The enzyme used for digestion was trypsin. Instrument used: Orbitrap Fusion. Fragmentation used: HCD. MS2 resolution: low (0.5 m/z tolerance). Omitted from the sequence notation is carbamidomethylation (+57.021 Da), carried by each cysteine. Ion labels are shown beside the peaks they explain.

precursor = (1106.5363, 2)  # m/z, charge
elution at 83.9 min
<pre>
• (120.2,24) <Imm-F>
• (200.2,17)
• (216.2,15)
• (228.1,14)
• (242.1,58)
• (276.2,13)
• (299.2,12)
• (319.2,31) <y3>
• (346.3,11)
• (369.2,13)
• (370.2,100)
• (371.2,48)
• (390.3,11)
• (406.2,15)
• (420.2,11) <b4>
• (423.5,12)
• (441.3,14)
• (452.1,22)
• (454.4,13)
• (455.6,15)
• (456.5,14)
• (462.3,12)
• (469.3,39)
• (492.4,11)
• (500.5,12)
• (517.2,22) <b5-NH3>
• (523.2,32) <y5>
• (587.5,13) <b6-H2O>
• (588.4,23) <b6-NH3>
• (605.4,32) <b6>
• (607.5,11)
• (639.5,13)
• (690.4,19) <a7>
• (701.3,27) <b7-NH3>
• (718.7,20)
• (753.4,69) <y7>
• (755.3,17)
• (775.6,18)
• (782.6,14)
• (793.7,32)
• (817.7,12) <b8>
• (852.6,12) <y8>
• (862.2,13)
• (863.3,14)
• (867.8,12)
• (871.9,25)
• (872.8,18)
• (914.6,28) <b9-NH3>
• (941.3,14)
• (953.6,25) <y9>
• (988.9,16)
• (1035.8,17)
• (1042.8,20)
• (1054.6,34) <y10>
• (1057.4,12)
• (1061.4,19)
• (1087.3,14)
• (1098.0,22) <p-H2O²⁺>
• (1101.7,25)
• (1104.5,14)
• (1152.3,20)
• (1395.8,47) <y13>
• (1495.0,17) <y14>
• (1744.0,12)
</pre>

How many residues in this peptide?
Residues: 21.

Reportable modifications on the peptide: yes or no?
No modifications to list.

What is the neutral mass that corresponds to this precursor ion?
2211.058 Da, obtained as 2 × (m/z − 1.00728).

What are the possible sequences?
SGFQNALVNNITTVDDGFSGR
Certainty: 99%

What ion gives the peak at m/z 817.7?
The ion b8 gives the peak at m/z 817.7; it corresponds to the first 8 residues (SGFQNALV), charge 1+.